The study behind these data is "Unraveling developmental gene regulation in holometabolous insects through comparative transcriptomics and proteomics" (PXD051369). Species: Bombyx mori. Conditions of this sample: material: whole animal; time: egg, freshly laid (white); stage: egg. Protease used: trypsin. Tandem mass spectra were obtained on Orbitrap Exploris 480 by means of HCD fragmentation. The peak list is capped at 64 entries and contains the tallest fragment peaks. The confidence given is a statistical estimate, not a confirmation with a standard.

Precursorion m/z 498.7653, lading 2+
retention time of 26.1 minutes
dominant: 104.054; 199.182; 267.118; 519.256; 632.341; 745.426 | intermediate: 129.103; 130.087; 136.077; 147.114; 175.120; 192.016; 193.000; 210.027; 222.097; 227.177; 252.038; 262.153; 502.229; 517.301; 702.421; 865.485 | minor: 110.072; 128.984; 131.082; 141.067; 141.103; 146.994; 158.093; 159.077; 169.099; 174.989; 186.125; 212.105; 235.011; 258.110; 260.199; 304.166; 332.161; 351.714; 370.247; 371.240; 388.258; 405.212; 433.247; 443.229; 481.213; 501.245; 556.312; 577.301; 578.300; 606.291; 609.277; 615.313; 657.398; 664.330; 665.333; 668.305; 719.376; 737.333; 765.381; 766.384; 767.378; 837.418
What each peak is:
147.114 → y1 +K
260.199 → y2 +I
388.258 → y3 +Q
517.301 → y4 +E
702.421 → y5 +K(+57.02)
351.714 → y5^2
865.485 → y6 +Y
433.247 → y6^2
609.277 → b4
737.333 → b5 +Q
129.103 → y1-H2O
130.087 → y1-NH3
370.247 → y3-H2O
267.118 → a2
443.229 → internal K(+57.02)EQ
556.312 → internal K(+57.02)EQI
606.291 → internal YK(+57.02)EQ
104.054 → imm. M
136.077 → imm. Y
Likeliest peptide: MYK(+57.02)EQIK
Posterior probability: 90%
Mods: carbamidomethylation on K3
Elemental formula: C44H73N11O13S
Calculated monoisotopic mass: 995.5110 Da
Error: +5.1 ppm
Stretches of unproven order: none